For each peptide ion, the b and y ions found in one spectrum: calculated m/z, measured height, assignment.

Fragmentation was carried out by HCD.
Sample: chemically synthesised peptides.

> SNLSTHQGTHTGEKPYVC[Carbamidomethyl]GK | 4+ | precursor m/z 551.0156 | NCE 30
mz[147.113] = 10 "y1"
mz[202.082] = 84 "b2"
mz[204.134] = 11 "y2"
mz[315.166] = 15 "b3"
mz[362.178] = 15 "y6^2"
mz[364.165] = 13 "y3"
mz[519.258] = 10 "y9^2"
mz[532.249] = 25 "b10^2"
mz[566.939] = 33 "y15^3"
mz[569.782] = 11 "y10^2"
mz[582.773] = 8 "b11^2"
mz[600.621] = 36 "y16^3"
mz[629.632] = 97 "y17^3"
mz[638.311] = 8 "y11^2"
mz[667.327] = 100 "y18^3"
mz[705.341] = 9 "y19^3"
mz[717.346] = 15 "y13^2"
mz[723.349] = 40 "y6"
mz[739.853] = 11 "b14^2"
mz[781.375] = 15 "y14^2"
mz[849.904] = 13 "y15^2"
mz[900.428] = 10 "y16^2"

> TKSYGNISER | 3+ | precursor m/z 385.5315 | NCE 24
mz[175.119] = 9 "y1"
mz[196.100] = 3 "y3^2"
mz[230.150] = 5 "b2"
mz[252.642] = 3 "y4^2"
mz[304.162] = 26 "y2"
mz[317.182] = 1 "b3"
mz[326.158] = 3 "b6^2"
mz[382.701] = 1 "b7^2"
mz[391.194] = 100 "y3"
mz[480.245] = 2 "b4"
mz[504.278] = 15 "y4"
mz[527.270] = 2 "y9^2"
mz[537.267] = 5 "b5"
mz[618.321] = 6 "y5"
mz[651.310] = 22 "b6"
mz[675.342] = 3 "y6"
mz[764.394] = 2 "b7"

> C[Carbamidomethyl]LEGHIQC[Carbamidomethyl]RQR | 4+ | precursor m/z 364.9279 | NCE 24
mz[175.119] = 22 "y1"
mz[274.122] = 5 "b2"
mz[310.158] = 3 "y4^2"
mz[333.175] = 43 "y7^3"
mz[352.182] = 86 "y8^3"
mz[355.668] = 13 "b6^2"
mz[374.188] = 44 "y5^2"
mz[395.196] = 75 "y9^3"
mz[430.730] = 100 "y6^2"
mz[432.891] = 39 "y10^3"
mz[499.259] = 14 "y7^2"
mz[527.770] = 83 "y8^2"
mz[592.291] = 53 "y9^2"

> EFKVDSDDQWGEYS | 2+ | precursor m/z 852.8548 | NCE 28
mz[269.113] = 100 "y2"
mz[277.118] = 9 "b2"
mz[504.282] = 19 "b4"
mz[619.309] = 17 "b5"
mz[641.257] = 14 "y5"
mz[654.281] = 14 "b11^2"
mz[718.802] = 12 "b12^2"
mz[936.395] = 13 "b8"
mz[1064.453] = 31 "b9"
mz[1436.596] = 42 "b12"

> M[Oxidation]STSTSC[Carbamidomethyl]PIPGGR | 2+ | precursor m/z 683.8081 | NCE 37
mz[175.119] = 8 "y1"
mz[232.140] = 2 "y2"
mz[235.075] = 35 "b2"
mz[289.162] = 6 "y3"
mz[336.122] = 6 "b3"
mz[378.695] = 1 "y7^2"
mz[386.215] = 100 "y4"
mz[423.154] = 2 "b4"
mz[499.299] = 4 "y5"
mz[524.202] = 1 "b5"
mz[596.352] = 56 "y6"
mz[756.382] = 19 "y7"
mz[843.414] = 28 "y8"
mz[944.462] = 18 "y9"
mz[1031.494] = 29 "y10"
mz[1132.542] = 15 "y11"
mz[1219.574] = 6 "y12"

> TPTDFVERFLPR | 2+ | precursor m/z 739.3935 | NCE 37
mz[175.119] = 69 "y1"
mz[199.108] = 17 "b2"
mz[272.172] = 31 "y2"
mz[415.182] = 10 "b4"
mz[473.735] = 10 "b8^2"
mz[532.306] = 100 "y8^2"
mz[589.819] = 11 "y9^2"
mz[688.870] = 25 "y11^2"
mz[1093.531] = 10 "b9"

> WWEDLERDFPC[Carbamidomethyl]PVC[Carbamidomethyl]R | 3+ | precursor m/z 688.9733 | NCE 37
mz[168.078] = 1 "y2^2"
mz[175.119] = 26 "y1"
mz[266.139] = 3 "y4^2"
mz[335.150] = 9 "y2"
mz[373.166] = 7 "b2"
mz[394.681] = 4 "y6^2"
mz[434.218] = 6 "y3"
mz[502.208] = 2 "b3"
mz[531.271] = 61 "y4"
mz[603.779] = 21 "y9^2"
mz[668.300] = 11 "y10^2"
mz[724.842] = 74 "y11^2"
mz[782.356] = 42 "y12^2"
mz[788.354] = 51 "y6"
mz[846.877] = 100 "y13^2"
mz[935.423] = 43 "y7"
mz[939.917] = 57 "y14^2"
mz[1130.490] = 2 "b8"